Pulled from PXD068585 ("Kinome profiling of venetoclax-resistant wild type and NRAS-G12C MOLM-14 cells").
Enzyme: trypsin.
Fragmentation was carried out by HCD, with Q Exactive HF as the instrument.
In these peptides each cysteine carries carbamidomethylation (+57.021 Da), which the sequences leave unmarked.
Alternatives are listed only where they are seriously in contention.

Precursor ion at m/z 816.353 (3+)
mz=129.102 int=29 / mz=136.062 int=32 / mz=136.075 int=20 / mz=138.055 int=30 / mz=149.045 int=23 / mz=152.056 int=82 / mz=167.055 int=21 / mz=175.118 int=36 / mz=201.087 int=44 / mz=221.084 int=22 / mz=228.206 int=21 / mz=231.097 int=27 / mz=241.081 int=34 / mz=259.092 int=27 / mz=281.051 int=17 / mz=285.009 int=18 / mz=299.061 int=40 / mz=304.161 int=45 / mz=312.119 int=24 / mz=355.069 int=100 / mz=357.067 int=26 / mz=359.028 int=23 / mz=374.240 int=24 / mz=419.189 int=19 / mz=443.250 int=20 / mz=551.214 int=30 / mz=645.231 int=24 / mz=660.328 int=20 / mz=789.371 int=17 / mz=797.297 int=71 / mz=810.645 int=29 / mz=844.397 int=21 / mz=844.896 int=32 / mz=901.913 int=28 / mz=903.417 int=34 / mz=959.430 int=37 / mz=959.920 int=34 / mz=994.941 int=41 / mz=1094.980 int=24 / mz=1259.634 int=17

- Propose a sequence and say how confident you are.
  EEAEADDGGQGEDKINEQIDER
P(correct): 0.99
Runners-up: -

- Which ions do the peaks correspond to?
  304.161  y2
994.941  y18²⁺
959.430  y17²⁺
175.118  y1
241.081  b2-H2O
903.417  y7
844.896  y15²⁺ 13C
901.913  y16²⁺
231.097  a2
259.092  b2
1094.980  y20²⁺
645.231  b6
312.119  b3-H2O
844.397  y15²⁺
660.328  y5
419.189  y3
789.371  y6
1259.634  y10

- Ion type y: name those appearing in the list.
  y1, y2, y3, y5, y6, y7, y10, y15, y16, y17, y18 and y20.

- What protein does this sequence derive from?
  Midasin (MDN1, Q9NU22), residues 4835 to 4856.

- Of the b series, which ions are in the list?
  b2 and b6.